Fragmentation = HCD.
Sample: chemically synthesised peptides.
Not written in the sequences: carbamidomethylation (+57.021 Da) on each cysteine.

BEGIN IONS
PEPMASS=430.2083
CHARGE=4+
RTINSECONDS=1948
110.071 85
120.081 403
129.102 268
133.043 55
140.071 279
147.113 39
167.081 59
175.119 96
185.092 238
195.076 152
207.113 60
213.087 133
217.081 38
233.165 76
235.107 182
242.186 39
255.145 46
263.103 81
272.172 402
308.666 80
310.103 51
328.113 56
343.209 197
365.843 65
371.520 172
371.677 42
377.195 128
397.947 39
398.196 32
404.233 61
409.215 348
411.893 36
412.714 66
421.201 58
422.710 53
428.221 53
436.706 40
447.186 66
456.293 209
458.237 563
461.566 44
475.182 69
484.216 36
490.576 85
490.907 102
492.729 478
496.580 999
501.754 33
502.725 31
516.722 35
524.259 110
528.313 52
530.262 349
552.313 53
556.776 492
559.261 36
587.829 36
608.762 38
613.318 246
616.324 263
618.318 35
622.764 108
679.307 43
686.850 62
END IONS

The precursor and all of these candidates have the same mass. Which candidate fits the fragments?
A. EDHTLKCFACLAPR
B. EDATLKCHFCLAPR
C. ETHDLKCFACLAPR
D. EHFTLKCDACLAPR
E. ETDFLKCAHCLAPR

ETDFLKCAHCLAPR, candidate E. b and y ions matched: 8 for A, 7 for B, 9 for C, 7 for D and 17 for E.

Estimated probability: 99%
Fragment ions:
  110.071 H immonium
  120.081 F immonium
  133.043 C(cam) immonium
  175.119 y1
  213.087 b2-H2O
  217.081 internal-TD
  235.107 internal-DF-CO
  242.186 internal-LK
  255.145 y2-NH3
  263.103 internal-DF
  272.172 y2
  308.666 y5(2+)
  328.113 b3-H2O
  343.209 y3
  371.520 y9(3+)
  377.195 y6(2+)
  397.947 y13(4+)
  398.196 y13(4+) 13C
  409.215 y10(3+)
  412.714 y7(2+)
  456.293 y4
  458.237 y11(3+)
  475.182 b4-H2O
  484.216 y8-NH3(2+)
  492.729 y8(2+)
  496.580 y12(3+)
  530.262 y13(3+)
  556.776 y9(2+)
  613.318 y10(2+)
  616.324 y5
  622.764 b10-H2O(2+)
  679.307 b11-H2O(2+)
  686.850 y11(2+)